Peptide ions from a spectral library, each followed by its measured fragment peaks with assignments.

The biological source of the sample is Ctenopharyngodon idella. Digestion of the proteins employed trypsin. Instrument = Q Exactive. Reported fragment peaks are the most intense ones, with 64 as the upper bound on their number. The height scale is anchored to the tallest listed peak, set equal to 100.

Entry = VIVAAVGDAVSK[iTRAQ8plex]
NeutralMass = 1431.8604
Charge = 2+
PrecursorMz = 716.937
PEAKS
110.0712 (5.89)
143.0812 (2.91) <int. AA>
143.1000 (21.03)
143.1172 (14.33) <int. VA-CO>
145.1092 (16.97)
147.1077 (2.85)
161.1102 (6.35)
171.1122 (32.76) <int. VA>
175.1181 (2.27)
185.1644 (71.58) <a2>
197.1280 (8.11)
201.1827 (33.91)
203.1826 (5.63)
209.1028 (6.49)
213.1591 (100.00) <b2>
219.1926 (31.35)
223.1985 (2.73)
233.1311 (2.67)
239.1744 (8.83)
242.1490 (58.11) <int. VAA>
244.0924 (6.82) <int. GDA>
267.2058 (7.82)
270.1812 (6.10)
272.1229 (6.52) <int. VGD>
284.1956 (21.74) <int. IVA>
296.1942 (2.98)
302.1517 (6.58)
305.2098 (8.12) <intact tag>
312.1932 (2.32)
312.2271 (35.67) <b3>
313.2232 (20.25)
315.1653 (2.45)
320.1623 (7.62)
327.2377 (6.54)
338.2430 (2.75)
341.2170 (41.53) <int. VAAV>
343.1596 (13.22) <int. AVGD>
355.2323 (34.47) <int. IVAA>
355.2713 (6.98) <a4>
383.2645 (22.49) <b4>
409.2792 (7.30)
414.1945 (5.19)
426.3080 (9.95) <a5>
440.2830 (10.32)
442.2308 (2.37)
451.3157 (29.91) <y1>
454.3003 (25.76) <b5>
456.2914 (8.01)
513.2646 (2.47)
537.3462 (2.78)
538.2706 (2.40)
538.3480 (55.57) <y2>
584.3027 (2.31)
637.4155 (21.33) <y3>
644.3006 (2.56)
662.3150 (5.12)
708.4504 (25.42) <y4>
823.4828 (9.93) <y5>
879.4874 (5.28)
880.4991 (56.59) <y6>
979.5696 (23.58) <y7>
1050.6006 (12.99) <y8>
1121.6318 (8.80) <y9>
1220.6992 (2.99) <y10>
Posterior probability: 99%

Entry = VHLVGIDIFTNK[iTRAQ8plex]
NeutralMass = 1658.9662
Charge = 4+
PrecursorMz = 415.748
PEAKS
103.0542 (20.54)
110.0712 (44.47) <imm H>
129.0656 (11.06)
129.1017 (6.69)
130.0647 (4.03)
141.0927 (6.41)
141.1015 (6.75)
143.1001 (15.27)
143.1173 (9.72)
145.0991 (7.31)
145.1088 (11.16)
147.1085 (10.90)
150.0578 (6.73)
153.1078 (41.36)
163.0985 (11.96)
164.1177 (4.17)
165.0689 (12.22)
166.0608 (33.60)
166.1012 (23.26)
171.0760 (10.50)
176.1062 (44.78)
201.1225 (37.41)
201.1823 (34.47)
203.1830 (13.55)
205.1891 (12.58)
209.1387 (14.22) <a2>
213.1590 (3.98)
219.0942 (6.66)
219.1922 (23.24)
220.1068 (22.78)
221.1276 (27.61)
221.1936 (8.96)
223.1548 (8.21)
223.2007 (4.08)
229.1171 (9.01)
231.1120 (6.47)
233.1641 (7.28)
237.1338 (100.00) <b2>
249.1234 (9.07)
251.1491 (14.24)
278.1067 (12.03)
280.1175 (27.65)
283.1794 (5.54) <y2^2>
286.1382 (6.70) <int. GID>
305.2081 (17.80) <intact tag>
311.1515 (15.63)
330.1463 (7.93)
332.2064 (10.24) <b3-H2O>
350.2174 (81.08) <b3>
378.2119 (6.61)
397.1710 (48.62)
407.2386 (9.15) <y4^2>
418.2894 (3.99)
449.2828 (13.57) <b4>
451.3130 (44.21) <y1>
461.2971 (11.77)
478.3144 (7.47)
506.3075 (25.86) <b5>
548.3280 (12.29) <y2-NH3>
565.3548 (35.40) <y2>
567.3033 (15.63)
619.3876 (9.06) <b6>
666.4033 (16.02) <y3>
734.4153 (22.16) <b7>
Posterior probability: 99%

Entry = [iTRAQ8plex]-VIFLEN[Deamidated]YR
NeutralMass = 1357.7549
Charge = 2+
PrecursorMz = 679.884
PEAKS
110.0717 (2.82)
112.0874 (1.14) <imm R-NH3>
136.0758 (9.49) <imm Y>
141.1025 (1.04)
143.1004 (6.84)
145.0995 (1.38)
145.1094 (3.54)
147.1085 (1.65)
158.0925 (2.94) <y1-NH3>
161.1105 (1.49)
165.1177 (1.03)
175.1191 (16.89) <y1>
181.0979 (1.03)
201.1826 (6.07)
203.1839 (2.50)
206.0916 (2.39)
219.1920 (3.64)
233.1644 (1.16)
251.1022 (1.53)
261.1006 (1.47)
271.1834 (1.14)
304.2259 (1.01)
305.2102 (6.32) <intact tag>
321.1555 (8.43) <y2-NH3>
338.1819 (100.00) <y2>
376.2822 (4.60) <a1>
404.2782 (24.44) <b1>
407.2012 (2.70)
436.1843 (1.62) <y3-NH3>
451.3133 (1.03)
453.2074 (6.17) <y3>
517.3615 (7.58) <b2>
636.4349 (1.41) <a3>
664.4329 (5.04) <b3>
668.4071 (2.71)
777.5146 (1.45) <b4>
842.4015 (3.52) <y6>
955.4986 (5.01) <y7>
956.4858 (1.44)
1021.5751 (4.22) <b6>
1054.5626 (4.69)
1055.5507 (3.52)
Posterior probability: 99%

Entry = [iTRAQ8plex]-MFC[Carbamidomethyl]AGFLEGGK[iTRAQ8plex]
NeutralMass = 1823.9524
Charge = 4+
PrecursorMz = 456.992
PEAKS
102.0554 (36.90) <imm E>
103.0545 (27.39)
104.0531 (26.99) <imm M>
110.0716 (17.53)
133.0428 (26.51) <imm C(cam)>
136.0757 (23.45)
139.0864 (27.06)
141.0654 (6.16)
141.0928 (16.88)
141.1024 (12.23)
143.1005 (36.94)
145.1000 (13.20)
145.1102 (18.80)
147.1093 (21.55)
149.1162 (26.37)
153.1075 (98.96)
157.0974 (11.57)
159.0921 (30.01)
162.0941 (9.26)
165.0542 (13.73)
165.1029 (20.52)
166.1015 (39.36)
174.1308 (11.88)
175.1189 (14.29)
177.1019 (11.09)
182.0807 (11.87)
201.1831 (53.78)
203.1831 (15.63)
204.0794 (9.09)
205.0970 (6.17)
205.1896 (32.36)
213.0862 (5.86)
215.1387 (14.29)
217.0967 (11.68)
219.1925 (40.42)
221.1938 (12.97)
223.2003 (23.49)
226.1604 (14.31) <y1^2>
254.6695 (10.29) <y2^2>
264.1077 (12.24)
276.1345 (11.48)
289.0956 (15.76) <int. C[Carbamidomethyl]AG>
304.2251 (5.59)
305.2083 (48.53) <intact tag>
326.6732 (12.24)
362.2315 (17.51)
372.1837 (11.59)
408.2538 (19.77) <a1>
418.2916 (23.39)
436.2477 (100.00) <b1>
438.2415 (11.38)
451.3139 (61.78) <y1>
508.3376 (26.96) <y2>
520.3159 (9.99)
522.3520 (9.72)
539.3115 (10.47)
555.3219 (13.66) <a2>
565.3558 (49.10) <y3>
583.3168 (32.97) <b2>
652.3369 (12.70)
694.4038 (21.63) <y4>
743.3457 (14.03) <b3>
871.4046 (46.12) <b5>
1018.4583 (9.85) <b6>
Posterior probability: 90%

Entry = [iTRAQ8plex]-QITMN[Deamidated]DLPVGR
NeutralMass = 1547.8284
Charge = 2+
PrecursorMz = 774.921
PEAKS
104.0530 (4.03) <imm M>
110.0717 (3.38)
112.0871 (3.72) <imm R-NH3>
122.0628 (3.78)
136.0758 (4.12)
139.0864 (4.68)
141.0928 (7.53)
141.1024 (5.31)
143.1004 (16.48)
145.0997 (7.98)
145.1094 (11.21)
147.1087 (14.50)
149.1162 (9.67)
158.0926 (3.61) <y1-NH3>
161.1099 (5.00)
163.1112 (4.03)
165.1173 (3.07)
169.1333 (13.95)
172.1077 (4.10)
175.1187 (18.53) <y1>
201.1834 (36.62)
202.1808 (3.08)
203.1837 (10.43)
205.1899 (13.66)
215.1134 (4.42) <y2-NH3>
219.1924 (16.17)
221.1946 (3.02)
223.2001 (4.17)
232.1405 (8.18) <y2>
305.2094 (12.95) <intact tag>
322.2348 (2.87)
323.2189 (3.38)
328.1672 (3.42)
368.2310 (7.79)
405.2741 (5.22) <a1>
411.2327 (15.66) <y4-NH3>
428.2619 (25.71) <y4>
432.2657 (3.49)
433.2675 (72.07) <b1>
451.3162 (4.91)
452.2744 (3.34)
505.2328 (18.18)
541.3455 (100.00) <y5>
546.3536 (11.45) <b2>
594.2601 (3.14)
598.2548 (11.80)
647.3956 (8.80) <b3>
656.3736 (30.03) <y6>
771.4008 (3.38) <y7>
772.3933 (3.92)
893.4531 (4.32)
902.4407 (4.14) <y8>
1003.4815 (22.18) <y9>
1008.4966 (22.36) <b6>
1116.5670 (28.93) <y10>
1121.5781 (10.33) <b7>
1126.5466 (4.22)
1226.6002 (9.07)
1227.5929 (11.13)
1244.6266 (35.25)
1246.6100 (4.80)
1330.6389 (4.22)
1404.7354 (3.52)
1408.7196 (4.14)
Posterior probability: 99%